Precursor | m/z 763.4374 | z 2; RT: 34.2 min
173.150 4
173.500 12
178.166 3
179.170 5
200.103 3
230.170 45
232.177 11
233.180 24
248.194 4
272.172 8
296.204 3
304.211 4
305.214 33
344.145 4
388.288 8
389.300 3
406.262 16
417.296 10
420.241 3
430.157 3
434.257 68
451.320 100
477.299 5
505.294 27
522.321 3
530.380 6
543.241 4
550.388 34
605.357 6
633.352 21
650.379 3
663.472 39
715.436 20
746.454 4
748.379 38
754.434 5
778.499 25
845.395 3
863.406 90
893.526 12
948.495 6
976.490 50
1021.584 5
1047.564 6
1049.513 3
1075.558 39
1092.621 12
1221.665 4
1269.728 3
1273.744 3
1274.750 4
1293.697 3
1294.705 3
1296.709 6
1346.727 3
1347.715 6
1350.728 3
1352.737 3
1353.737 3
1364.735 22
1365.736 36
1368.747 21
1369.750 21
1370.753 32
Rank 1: (tmtpro)-EAQDDLVK(tmtpro) - 0.99
PTMs: a TMTpro tag on the N-terminus and a TMTpro tag on K8 | Bond coverage: 7 of 7 | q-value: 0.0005 | From protein: Ezrin (Ezr, P31977) | Position in protein: 451-458 | Protein's organism: Rattus norvegicus | Precursor neutral mass: 1524.860 Da | Residues whose order the peaks leave open: none
Peak annotations:
173.150 4 none
173.500 12 none
178.166 3 none
179.170 5 none
200.103 3 internal-AQ
230.170 45 none
232.177 11 none
233.180 24 none
248.194 4 none
272.172 8 none
296.204 3 none
304.211 4 none
305.214 33 tag ion
344.145 4 internal-DDL
388.288 8 none
389.300 3 none
406.262 16 a1
417.296 10 none
420.241 3 none
430.157 3 internal-AQDD
434.257 68 b1
451.320 100 y1
477.299 5 a2
505.294 27 b2
522.321 3 none
530.380 6 none
543.241 4 none
550.388 34 y2
605.357 6 a3
633.352 21 b3
650.379 3 none
663.472 39 y3
715.436 20 none
746.454 4 none
748.379 38 b4
754.434 5 precursor-H2O 2+
778.499 25 y4
845.395 3 b5-H2O
863.406 90 b5
893.526 12 y5
948.495 6 a6
976.490 50 b6
1021.584 5 y6
1047.564 6 a7
1049.513 3 none
1075.558 39 b7
1092.621 12 y7
1221.665 4 none
1269.728 3 none
1273.744 3 none
1274.750 4 none
1293.697 3 none
1294.705 3 none
1296.709 6 none
1346.727 3 none
1347.715 6 none
1350.728 3 none
1352.737 3 none
1353.737 3 none
1364.735 22 none
1365.736 36 none
1368.747 21 none
1369.750 21 none
1370.753 32 none

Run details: Sample from Rattus norvegicus. Conditions of this sample: material: whole brain. Digest: trypsin. Which instrument and fragmentation? Orbitrap Fusion and HCD.